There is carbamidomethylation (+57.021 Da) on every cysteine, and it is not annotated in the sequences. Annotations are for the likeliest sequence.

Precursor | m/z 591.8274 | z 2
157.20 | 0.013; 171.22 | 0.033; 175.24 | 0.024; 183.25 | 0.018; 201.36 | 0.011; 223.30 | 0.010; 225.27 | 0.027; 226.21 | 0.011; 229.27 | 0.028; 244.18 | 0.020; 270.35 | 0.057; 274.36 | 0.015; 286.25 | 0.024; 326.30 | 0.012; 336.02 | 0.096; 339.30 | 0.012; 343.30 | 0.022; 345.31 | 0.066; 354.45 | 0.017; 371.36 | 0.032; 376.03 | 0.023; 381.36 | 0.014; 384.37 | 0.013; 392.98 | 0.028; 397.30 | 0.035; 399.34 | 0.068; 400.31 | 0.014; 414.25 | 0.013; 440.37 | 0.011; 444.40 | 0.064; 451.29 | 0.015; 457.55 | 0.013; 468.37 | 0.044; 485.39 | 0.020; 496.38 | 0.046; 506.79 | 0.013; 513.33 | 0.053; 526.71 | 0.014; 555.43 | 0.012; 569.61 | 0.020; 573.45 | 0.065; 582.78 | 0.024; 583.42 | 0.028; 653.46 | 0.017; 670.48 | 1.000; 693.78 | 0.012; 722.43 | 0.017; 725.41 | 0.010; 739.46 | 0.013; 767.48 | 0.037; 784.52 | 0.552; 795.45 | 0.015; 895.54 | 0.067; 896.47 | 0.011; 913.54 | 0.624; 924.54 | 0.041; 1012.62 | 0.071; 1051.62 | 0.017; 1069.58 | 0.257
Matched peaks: b2 (171.22) | y1 (175.24) | b3 (270.35) | y6^2 (336.02) | y3 (345.31) | a4 (371.36) | y7^2 (392.98) | b4 (399.34) | b4+i (400.31) | y4 (444.40) | b5-NH3 (496.38) | b5 (513.33) | y5 (573.45) | y6 (670.48) | b7 (739.46) | y7-NH3 (767.48) | y7 (784.52) | y8-H2O (895.54) | y8-H2O+i (896.47) | y8 (913.54) | y9 (1012.62) | y10 (1069.58)
Rank 1: LGVENPEVAVR - 99%
Mods: none
Formula: C51H87N15O17
Theoretical neutral mass: 1181.6404 Da
Error: -0.2 ppm
Explained intensity: 83%
Cleavages seen: 9 of 10
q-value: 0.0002
Observed mass: 1181.640 Da

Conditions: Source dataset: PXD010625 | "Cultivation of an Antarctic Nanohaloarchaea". The sample: run type: fraction series; organism: Candidatus Nanohaloarchaeum antarcticus with Halorubrum lacusprofundi (enrichment co-culture); material: cells (whole cell protein extract); extract: SDS-PAGE gel slice, in-gel trypsin digest; fraction: gel slice 95-175 kDa. The proteins underwent trypsin digestion. Mass spectrometer used: Orbitrap Fusion Lumos. Expect fragment mass errors of up to 0.5 m/z.